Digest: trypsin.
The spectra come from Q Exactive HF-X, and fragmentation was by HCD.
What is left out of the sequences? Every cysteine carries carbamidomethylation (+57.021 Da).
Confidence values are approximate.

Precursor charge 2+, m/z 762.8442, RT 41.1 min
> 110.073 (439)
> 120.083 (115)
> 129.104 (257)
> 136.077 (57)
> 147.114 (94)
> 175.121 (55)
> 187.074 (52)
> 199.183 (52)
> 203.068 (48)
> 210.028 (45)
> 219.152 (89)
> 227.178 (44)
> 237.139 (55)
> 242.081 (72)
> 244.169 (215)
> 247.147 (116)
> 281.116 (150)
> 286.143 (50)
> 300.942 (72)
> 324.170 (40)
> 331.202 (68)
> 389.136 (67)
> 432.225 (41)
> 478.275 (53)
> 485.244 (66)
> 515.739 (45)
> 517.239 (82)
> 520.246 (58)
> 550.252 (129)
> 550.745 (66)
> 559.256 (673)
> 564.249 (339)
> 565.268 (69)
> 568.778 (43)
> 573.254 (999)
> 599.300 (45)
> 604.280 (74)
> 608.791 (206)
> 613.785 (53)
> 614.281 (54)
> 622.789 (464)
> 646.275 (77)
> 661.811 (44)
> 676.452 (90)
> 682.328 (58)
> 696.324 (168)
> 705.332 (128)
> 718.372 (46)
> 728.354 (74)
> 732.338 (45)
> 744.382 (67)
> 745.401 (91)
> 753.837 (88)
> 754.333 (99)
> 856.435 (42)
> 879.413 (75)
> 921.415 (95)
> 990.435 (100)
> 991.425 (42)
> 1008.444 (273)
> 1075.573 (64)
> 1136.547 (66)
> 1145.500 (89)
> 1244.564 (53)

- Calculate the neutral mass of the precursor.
  From (m/z − 1.00728) × 2 we get 1523.674 Da.

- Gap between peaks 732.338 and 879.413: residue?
  For a gap of 147.075, the match is phenylalanine (F), with residue mass 147.068.

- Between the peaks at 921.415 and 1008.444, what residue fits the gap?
  The difference is 87.029, which corresponds to serine (S), residue mass 87.032.

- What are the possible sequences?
  DSGEKEFQSHVFD
Reliability: firm, 99%
Lower-ranked matches: n/a

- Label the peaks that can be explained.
  imm H (110.073) | imm F (120.083) | int GE (187.074) | b2 (203.068) | int VF-28 (219.152) | int HV (237.139) | b3-18 (242.081) | int VF (247.147) | y2 (281.116) | int SHV (324.170) | b4 (389.136) | b10-18(2+) (564.249) | y9(2+) (568.778) | b10(2+) (573.254) | y5 (604.280) | b11-18(2+) (613.785) | b11-17(2+) (614.281) | b11(2+) (622.789) | b6 (646.275) | y11(2+) (661.811) | b12(2+) (696.324) | y12(2+) (705.332) | y6 (732.338) | parent-18(2+) (753.837) | parent-17(2+) (754.333) | y7 (879.413) | b8 (921.415) | b9-18 (990.435) | y8-17 (991.425) | b9 (1008.444) | y9 (1136.547) | b10 (1145.500) | b11 (1244.564)

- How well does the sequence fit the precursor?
  Referenced to the computed m/z of 762.8337, the error is +13.8 ppm.

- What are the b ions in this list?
  b2, b4, b6, b8, b9, b10, b11 and b12.